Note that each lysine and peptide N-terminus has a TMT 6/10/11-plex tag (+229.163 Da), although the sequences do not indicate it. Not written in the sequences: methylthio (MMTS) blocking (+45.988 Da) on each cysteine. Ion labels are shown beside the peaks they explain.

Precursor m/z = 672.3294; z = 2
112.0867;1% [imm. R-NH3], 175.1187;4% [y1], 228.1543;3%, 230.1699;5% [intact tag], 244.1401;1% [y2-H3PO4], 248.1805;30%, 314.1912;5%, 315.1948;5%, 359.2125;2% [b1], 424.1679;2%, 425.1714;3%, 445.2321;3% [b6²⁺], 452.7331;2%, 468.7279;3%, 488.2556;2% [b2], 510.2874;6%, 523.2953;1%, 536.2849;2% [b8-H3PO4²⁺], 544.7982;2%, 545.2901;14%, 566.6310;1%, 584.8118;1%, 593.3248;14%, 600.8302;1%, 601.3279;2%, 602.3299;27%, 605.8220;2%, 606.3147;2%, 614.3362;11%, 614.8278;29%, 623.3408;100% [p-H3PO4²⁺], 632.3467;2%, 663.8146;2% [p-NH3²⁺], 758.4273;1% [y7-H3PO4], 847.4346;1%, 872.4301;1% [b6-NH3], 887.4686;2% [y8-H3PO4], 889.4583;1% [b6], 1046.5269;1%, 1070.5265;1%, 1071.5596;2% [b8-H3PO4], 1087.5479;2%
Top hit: EETSGRLS[Phospho]R
Estimated probability: 0.99
Other possibilities: none
Modified residues: phosphorylation on S8 | Elemental formula: C48[13C]4H92N16[15N]O22P | Error: -0.2 ppm | Intensity explained: 42% | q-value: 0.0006 | Protein match: Tight junction protein 2 (Tjp2, Q9Z0U1) | Position in protein: 423-431

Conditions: The sample derives from Mus musculus. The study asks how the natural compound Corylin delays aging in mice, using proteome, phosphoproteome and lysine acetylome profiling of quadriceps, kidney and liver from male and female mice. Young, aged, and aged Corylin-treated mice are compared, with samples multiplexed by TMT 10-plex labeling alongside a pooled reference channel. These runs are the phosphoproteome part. The sample: strain: C57BL/6J; material: quadriceps muscle; extract: TiO2 phosphopeptide enrichment (acetyl-lysine flow-through); sex: female; mixed groups: young, aged, aged + Corylin, pooled reference. Protease used: trypsin. Acquisition instrument: Orbitrap Fusion Lumos.